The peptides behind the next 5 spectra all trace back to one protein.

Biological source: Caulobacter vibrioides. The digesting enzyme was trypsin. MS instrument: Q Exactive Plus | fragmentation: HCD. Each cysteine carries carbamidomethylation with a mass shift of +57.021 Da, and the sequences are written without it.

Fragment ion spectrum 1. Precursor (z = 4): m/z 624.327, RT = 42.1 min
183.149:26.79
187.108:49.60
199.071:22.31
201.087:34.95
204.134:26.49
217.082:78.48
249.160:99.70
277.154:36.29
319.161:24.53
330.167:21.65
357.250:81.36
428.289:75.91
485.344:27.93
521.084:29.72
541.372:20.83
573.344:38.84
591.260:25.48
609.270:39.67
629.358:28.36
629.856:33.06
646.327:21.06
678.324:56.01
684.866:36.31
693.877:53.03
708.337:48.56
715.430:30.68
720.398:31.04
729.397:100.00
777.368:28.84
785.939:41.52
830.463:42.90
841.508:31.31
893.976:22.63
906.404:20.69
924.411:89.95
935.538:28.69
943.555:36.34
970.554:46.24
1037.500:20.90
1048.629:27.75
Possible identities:
  KFDMSVSELAEAN(+0.98)KLDTEKPLK	90%
Matched peaks: [(729.40, "y13 2+"), (924.41, "b8"), (357.25, "y3"), (217.08, "internal SE"), (693.88, "y12 2+"), (187.11, "internal SV"), (708.34, "b6"), (830.46, "y7"), (785.94, "y14 2+"), (609.27, "b5"), (943.56, "y8"), (684.87, "y12-H2O 2+"), (201.09, "internal AE"), (629.86, "y11 2+ isotope"), (720.40, "y13-H2O 2+"), (715.43, "y6"), (777.37, "b7-H2O"), (629.36, "y11 2+"), (485.34, "y4"), (591.26, "b5-H2O"), (893.98, "y16 2+"), (199.07, "internal SE-H2O"), (330.17, "internal SEL"), (1037.50, "b9"), (906.40, "b8-H2O")]

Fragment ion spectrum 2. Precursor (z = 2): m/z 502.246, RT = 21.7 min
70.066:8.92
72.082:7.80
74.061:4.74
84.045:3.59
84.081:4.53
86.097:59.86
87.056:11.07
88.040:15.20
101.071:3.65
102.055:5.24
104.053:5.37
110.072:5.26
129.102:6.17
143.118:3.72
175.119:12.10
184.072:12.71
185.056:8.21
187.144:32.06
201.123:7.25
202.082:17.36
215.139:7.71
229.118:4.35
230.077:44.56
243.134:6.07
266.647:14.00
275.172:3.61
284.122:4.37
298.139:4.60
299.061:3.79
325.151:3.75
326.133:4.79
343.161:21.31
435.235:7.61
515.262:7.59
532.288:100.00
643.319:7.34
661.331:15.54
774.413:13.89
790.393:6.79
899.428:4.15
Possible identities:
  NDLEPPYR	99%
Matched peaks: [(532.29, "y4"), (86.10, "imm(L/I)"), (230.08, "b2"), (343.16, "b3"), (202.08, "a2"), (661.33, "y5"), (88.04, "imm(D)"), (266.65, "y4 2+"), (774.41, "y6"), (175.12, "y1"), (87.06, "a1"), (70.07, "imm(P)"), (215.14, "internal LE-CO"), (435.24, "y3"), (515.26, "y4-NH3"), (643.32, "y5-H2O"), (201.12, "internal DL-CO"), (243.13, "internal LE"), (102.06, "imm(E)"), (326.13, "b3-NH3"), (229.12, "internal DL"), (325.15, "b3-H2O"), (84.05, "imm(E-H2O)")]

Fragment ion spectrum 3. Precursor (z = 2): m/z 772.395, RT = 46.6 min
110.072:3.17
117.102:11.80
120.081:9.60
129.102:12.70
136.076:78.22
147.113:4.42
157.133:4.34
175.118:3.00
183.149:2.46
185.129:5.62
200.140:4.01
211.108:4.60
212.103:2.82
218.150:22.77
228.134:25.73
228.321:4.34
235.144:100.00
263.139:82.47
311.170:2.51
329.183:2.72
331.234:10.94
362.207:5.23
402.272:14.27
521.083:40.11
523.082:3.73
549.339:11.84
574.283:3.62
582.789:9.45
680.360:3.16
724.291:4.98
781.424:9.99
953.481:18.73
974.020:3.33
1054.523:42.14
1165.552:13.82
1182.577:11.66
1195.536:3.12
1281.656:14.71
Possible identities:
  YVVQTGDTMFAIAK	99%
Matched peaks: [(235.14, "a2"), (263.14, "b2"), (136.08, "imm(Y)"), (1054.52, "y10"), (228.13, "internal VQ"), (218.15, "y2"), (953.48, "y9"), (1281.66, "y12"), (402.27, "y4"), (1165.55, "y11-NH3"), (129.10, "y1-H2O"), (549.34, "y5"), (1182.58, "y11"), (331.23, "y3"), (781.42, "y7"), (120.08, "imm(F)"), (582.79, "y11-H2O 2+"), (185.13, "internal AI"), (362.21, "b3"), (147.11, "y1"), (157.13, "internal AI-CO"), (200.14, "y2-H2O"), (574.28, "b5-NH3"), (1195.54, "b11-H2O"), (329.18, "internal VQT"), (311.17, "internal VQT-H2O")]

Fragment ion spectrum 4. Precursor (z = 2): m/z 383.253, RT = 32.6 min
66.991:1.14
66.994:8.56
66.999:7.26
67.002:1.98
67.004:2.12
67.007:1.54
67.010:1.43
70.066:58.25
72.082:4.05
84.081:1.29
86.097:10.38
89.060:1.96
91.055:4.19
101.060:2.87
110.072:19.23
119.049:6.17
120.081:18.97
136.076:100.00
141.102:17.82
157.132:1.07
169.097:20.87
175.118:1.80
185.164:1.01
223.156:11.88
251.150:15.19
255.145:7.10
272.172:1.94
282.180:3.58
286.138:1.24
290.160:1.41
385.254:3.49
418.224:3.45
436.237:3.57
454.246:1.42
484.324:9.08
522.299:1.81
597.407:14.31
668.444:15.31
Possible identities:
  PALVLPR	99%
Matched peaks: [(70.07, "imm(P)"), (169.10, "b2"), (141.10, "a2"), (668.44, "y6"), (597.41, "y5"), (86.10, "imm(L/I)"), (484.32, "y4"), (255.15, "y2-NH3"), (72.08, "imm(V)"), (282.18, "b3"), (385.25, "y3"), (272.17, "y2"), (175.12, "y1")]

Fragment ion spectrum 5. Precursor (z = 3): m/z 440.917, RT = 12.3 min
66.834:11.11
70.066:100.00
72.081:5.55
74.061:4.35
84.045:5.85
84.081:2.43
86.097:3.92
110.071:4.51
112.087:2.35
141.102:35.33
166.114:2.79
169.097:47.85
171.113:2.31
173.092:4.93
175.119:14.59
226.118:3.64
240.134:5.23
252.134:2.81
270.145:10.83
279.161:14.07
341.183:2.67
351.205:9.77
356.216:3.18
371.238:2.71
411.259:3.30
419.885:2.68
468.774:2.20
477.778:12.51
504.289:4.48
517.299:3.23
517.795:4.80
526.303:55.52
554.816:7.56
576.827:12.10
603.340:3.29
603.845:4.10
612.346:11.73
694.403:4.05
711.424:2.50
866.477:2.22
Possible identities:
  PATPAATPSRPVR	99%
Matched peaks: [(70.07, "imm(P)"), (526.30, "y10 2+"), (169.10, "b2"), (141.10, "a2"), (175.12, "y1"), (477.78, "y9 2+"), (576.83, "y11 2+"), (612.35, "y12 2+"), (270.15, "b3"), (351.21, "y10 3+"), (72.08, "imm(V)"), (240.13, "internal PAA"), (173.09, "internal AT"), (517.80, "y10-NH3 2+"), (74.06, "imm(T)"), (603.85, "y12-H2O 2+ isotope"), (694.40, "y6-NH3"), (603.34, "y12-H2O 2+"), (517.30, "y10-H2O 2+"), (356.22, "y6 2+"), (252.13, "b3-H2O"), (371.24, "y3"), (341.18, "internal ATPA"), (711.42, "y6"), (112.09, "imm(R-NH3)"), (866.48, "y8-NH3"), (468.77, "y9-H2O 2+")]

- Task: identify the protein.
  Cell division protein DipM (dipM, A0A0H3C9Q9).

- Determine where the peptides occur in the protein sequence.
  NDLEPPYR (149-156), YVVQTGDTMFAIAK (173-186), PATPAATPSRPVR (251-263), KFDMSVSELAEANKLDTEKPLK (311-332), PALVLPR (603-609).

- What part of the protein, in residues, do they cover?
  Coverage 11% (64/609 residues).